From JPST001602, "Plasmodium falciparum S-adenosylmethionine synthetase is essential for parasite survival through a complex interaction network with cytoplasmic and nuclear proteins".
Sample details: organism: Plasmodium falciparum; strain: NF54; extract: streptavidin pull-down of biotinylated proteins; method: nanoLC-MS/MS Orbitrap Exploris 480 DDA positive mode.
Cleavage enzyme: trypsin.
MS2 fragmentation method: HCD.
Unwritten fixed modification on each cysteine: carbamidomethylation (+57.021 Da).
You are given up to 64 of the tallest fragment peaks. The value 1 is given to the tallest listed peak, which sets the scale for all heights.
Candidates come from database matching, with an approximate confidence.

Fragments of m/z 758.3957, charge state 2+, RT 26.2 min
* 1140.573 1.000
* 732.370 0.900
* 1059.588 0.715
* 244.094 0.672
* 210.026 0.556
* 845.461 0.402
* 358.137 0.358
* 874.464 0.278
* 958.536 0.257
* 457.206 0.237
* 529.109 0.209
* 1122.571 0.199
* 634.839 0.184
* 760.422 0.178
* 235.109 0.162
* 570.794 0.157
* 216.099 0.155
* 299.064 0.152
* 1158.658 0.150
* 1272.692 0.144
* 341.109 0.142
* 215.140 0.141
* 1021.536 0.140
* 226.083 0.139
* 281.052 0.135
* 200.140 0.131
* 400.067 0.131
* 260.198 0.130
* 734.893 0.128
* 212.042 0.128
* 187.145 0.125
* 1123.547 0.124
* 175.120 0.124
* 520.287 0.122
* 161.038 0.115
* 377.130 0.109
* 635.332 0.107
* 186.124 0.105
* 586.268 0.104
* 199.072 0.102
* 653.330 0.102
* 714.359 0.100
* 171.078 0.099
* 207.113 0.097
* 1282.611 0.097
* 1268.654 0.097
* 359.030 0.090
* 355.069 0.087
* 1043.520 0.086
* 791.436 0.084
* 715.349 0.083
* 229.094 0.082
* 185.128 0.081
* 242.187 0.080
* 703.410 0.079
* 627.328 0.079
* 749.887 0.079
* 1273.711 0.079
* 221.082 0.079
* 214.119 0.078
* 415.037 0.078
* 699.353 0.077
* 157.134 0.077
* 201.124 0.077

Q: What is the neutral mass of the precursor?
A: The calculation (m/z − 1.00728) × 2 returns 1514.777 Da.

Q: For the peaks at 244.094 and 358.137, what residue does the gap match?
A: Subtraction gives 114.043, which matches the residue mass of asparagine (N) (114.043).

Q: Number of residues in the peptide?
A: 13 residues.

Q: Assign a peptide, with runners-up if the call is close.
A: NENVTLLPDMNKK - high

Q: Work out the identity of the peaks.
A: NV-CO internal (186.12); TL-CO internal (187.15); VT internal (201.12); NV internal (214.12); TL internal (215.14); a(2) (216.10); b(2)-H2O (226.08); b(2) (244.09); b(3)-NH3 (341.11); b(3) (358.14); b(4) (457.21); y(4) (520.29); PDMNK internal (586.27); b(6)-H2O (653.33); y(6)-H2O (714.36); y(6)-NH3 (715.35); y(6) (732.37); prec-NH3++ (749.89); y(7) (845.46); y(8) (958.54); y(9) (1059.59); y(10) (1158.66); y(11) (1272.69)

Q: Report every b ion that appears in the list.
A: b2, b3 and b4.